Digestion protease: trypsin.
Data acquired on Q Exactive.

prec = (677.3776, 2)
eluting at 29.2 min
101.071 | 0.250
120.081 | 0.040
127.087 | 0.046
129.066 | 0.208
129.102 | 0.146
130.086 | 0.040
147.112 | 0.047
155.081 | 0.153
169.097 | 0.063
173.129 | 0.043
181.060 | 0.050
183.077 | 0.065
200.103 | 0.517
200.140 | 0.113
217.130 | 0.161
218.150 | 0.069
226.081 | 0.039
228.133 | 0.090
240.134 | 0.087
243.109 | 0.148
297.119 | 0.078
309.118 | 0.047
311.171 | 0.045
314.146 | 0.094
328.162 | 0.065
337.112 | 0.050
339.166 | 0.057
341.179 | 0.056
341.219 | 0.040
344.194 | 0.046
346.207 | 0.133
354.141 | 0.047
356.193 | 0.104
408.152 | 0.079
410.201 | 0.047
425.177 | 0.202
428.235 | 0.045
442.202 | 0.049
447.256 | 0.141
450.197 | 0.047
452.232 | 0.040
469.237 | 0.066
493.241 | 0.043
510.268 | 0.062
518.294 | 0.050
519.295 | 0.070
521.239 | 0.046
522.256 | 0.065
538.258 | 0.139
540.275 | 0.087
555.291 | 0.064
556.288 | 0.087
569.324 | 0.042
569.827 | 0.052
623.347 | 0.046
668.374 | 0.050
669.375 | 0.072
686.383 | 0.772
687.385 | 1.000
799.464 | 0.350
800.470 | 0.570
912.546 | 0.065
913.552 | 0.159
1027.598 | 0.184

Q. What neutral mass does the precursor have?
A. 1352.741 Da; that is (m/z − 1.00728) times 2.

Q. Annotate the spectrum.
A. 147.112 (y1) | 218.150 (y2) | 346.207 (y4) | 447.256 (y5) | 518.294 (y6) | 686.383 (y8) | 799.464 (y9) | 912.546 (y10) | 129.066 (b2) | 200.103 (b3) | 328.162 (b4) | 442.202 (b5) | 555.291 (b6) | 668.374 (b7) | 129.102 (y1-18) | 130.086 (y1-17) | 200.140 (y2-18) | 569.324 (y12-17^2) | 425.177 (b5-17) | 538.258 (b6-17) | 101.071 (a2) | 169.097 (int(PA)) | 228.133 (int(NI)) | 240.134 (int(PAA)) | 243.109 (int(QN)) | 314.146 (int(AQN)) | 341.179 (int(PAAT)) | 341.219 (int(NII)) | 356.193 (int(QNI)) | 469.237 (int(PAATGA)) | 569.827 (y12-17^2 iso1)

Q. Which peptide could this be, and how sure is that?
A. GAAQNIIPAATGAAK (confidence 99%)

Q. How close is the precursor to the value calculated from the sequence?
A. Error in ppm: -0.4 (calculated m/z 677.3779).

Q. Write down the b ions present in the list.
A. b2, b3, b4, b5, b6 and b7.